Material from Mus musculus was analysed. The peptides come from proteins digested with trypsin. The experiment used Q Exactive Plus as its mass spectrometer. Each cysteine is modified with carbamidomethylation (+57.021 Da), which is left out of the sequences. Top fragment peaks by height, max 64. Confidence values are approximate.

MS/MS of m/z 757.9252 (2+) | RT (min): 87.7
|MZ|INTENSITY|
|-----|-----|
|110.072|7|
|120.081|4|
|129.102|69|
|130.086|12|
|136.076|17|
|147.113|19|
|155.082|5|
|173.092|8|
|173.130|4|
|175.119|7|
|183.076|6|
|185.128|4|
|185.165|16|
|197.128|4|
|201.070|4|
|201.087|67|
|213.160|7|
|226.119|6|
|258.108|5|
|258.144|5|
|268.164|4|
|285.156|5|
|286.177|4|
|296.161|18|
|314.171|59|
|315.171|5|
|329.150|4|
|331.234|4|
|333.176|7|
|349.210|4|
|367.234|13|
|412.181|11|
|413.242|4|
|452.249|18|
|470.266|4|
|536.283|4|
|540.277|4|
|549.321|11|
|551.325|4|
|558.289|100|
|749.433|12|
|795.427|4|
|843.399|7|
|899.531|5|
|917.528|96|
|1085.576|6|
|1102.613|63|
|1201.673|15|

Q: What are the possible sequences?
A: Q[+0.9840]ALVGQPASLTVTTK (prob. 99%)

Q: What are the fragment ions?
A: 917.53 (y9), 129.10 (y1-H2O), 201.09 (b2), 1102.61 (y11), 314.17 (b3), 147.11 (y1), 452.25 (b5-H2O), 296.16 (b3-H2O), 185.17 (int(LV-CO)), 1201.67 (y12), 130.09 (y1-NH3), 749.43 (y7), 549.32 (y5), 173.09 (a2), 213.16 (int(LV)), 226.12 (int(QP)), 183.08 (b2-H2O), 1085.58 (y11-NH3), 285.16 (int(VGQ)), 899.53 (y9-H2O), 185.13 (int(AL)), 349.21 (y3), 286.18 (a3), 413.24 (b4), 470.27 (b5)

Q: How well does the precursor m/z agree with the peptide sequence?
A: The calculated m/z is 757.9249, so the error is +0.4 ppm.

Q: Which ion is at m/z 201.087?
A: The ion observed at m/z 201.087 is b2. It represents the first 2 residues (QA), charge 1+.

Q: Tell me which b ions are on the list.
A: b2, b3, b4 and b5.